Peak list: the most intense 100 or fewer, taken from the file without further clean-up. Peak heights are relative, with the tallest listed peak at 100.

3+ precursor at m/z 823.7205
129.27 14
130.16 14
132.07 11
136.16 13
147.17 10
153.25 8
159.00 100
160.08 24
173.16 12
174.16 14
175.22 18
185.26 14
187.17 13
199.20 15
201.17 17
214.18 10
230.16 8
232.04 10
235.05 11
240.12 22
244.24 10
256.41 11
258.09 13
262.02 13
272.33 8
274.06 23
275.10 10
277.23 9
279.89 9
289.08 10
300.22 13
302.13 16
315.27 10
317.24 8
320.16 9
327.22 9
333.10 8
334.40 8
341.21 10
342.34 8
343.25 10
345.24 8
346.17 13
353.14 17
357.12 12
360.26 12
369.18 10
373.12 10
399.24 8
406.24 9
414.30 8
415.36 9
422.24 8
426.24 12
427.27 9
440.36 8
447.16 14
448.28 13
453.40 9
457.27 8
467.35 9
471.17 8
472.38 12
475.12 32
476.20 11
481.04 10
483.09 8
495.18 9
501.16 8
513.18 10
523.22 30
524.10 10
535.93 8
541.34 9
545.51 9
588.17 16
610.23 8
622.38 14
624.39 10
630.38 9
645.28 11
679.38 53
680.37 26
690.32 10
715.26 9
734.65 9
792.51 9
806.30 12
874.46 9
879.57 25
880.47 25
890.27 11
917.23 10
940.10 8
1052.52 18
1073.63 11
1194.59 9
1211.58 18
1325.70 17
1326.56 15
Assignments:
175.22 → y1+ +R
232.04 → y2+ +G
360.26 → y3+ +Q
523.22 → y4+ +Y
622.38 → y5+ +V
679.38 → y6+ +G
792.51 → y7+ +L
879.57 → y8+ +S
1211.58 → y11+ +C(+57.02)GD
1325.70 → y12+ +N
174.16 → b1+ +(+42.01)-M
289.08 → b2+ +D
475.12 → b3+ +W
588.17 → b4+ +L
645.28 → b5+ +G
214.18 → y2-H2O+
343.25 → y3-NH3+
457.27 → b3-H2O+
447.16 → a3+
136.16 → immonium Y
159.00 → immonium W
476.20 → b3+ iso1
524.10 → y4+ iso1
680.37 → y6+ iso1
1326.56 → y12+ iso1
Proposed sequence: (+42.01)-MDWLGSIVSINC(+57.02)GDSLGVYQGR
Probability: 0.99
Formula: C106H165N29O35S2; Error: -2.7 ppm; Matched intensity: 38%; Residues whose order the peaks leave open: S6-I10, C12-D14

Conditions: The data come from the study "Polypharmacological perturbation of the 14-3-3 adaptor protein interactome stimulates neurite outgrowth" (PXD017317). The sample material stems from Rattus norvegicus. Recorded for this sample: material: cortical neuron lysate; time: 7 days in vitro; extract: GST-14-3-3 epsilon pull-down. enzyme=trypsin. Acquisition instrument: Orbitrap Fusion. Fragment m/z values are accurate only to about 0.5.